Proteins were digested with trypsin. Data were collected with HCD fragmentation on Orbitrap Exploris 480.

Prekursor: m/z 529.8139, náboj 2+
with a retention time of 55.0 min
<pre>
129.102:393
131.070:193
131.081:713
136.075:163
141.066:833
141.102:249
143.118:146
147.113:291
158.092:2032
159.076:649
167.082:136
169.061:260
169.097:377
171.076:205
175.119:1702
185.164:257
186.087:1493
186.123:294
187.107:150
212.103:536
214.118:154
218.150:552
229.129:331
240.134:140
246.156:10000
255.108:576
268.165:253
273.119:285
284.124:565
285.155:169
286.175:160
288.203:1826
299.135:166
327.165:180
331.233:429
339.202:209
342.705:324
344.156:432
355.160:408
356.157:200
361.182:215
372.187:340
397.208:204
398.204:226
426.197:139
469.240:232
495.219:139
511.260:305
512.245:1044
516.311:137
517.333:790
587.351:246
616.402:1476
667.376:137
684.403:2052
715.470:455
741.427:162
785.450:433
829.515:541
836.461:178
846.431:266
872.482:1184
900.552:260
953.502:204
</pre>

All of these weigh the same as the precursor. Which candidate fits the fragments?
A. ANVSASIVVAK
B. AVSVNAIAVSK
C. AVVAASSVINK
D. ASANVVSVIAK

D, ASANVVSVIAK. Tally of matched b and y ions: 6 for A, 2 for B, 1 for C and 10 for D.

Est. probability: 99%
What each peak is:
129.102,y1-H2O
131.081,a2
141.066,b2-H2O
147.113,y1
159.076,b2
212.103,b3-H2O
218.150,y2
255.108,int SAN-H2O
268.165,int VVS-H2O
273.119,int SAN
285.155,int ANV
286.175,int VVS
331.233,y3
344.156,b4
372.187,int SANV
426.197,b5-NH3
517.333,y5
616.402,y6
715.470,y7
829.515,y8
900.552,y9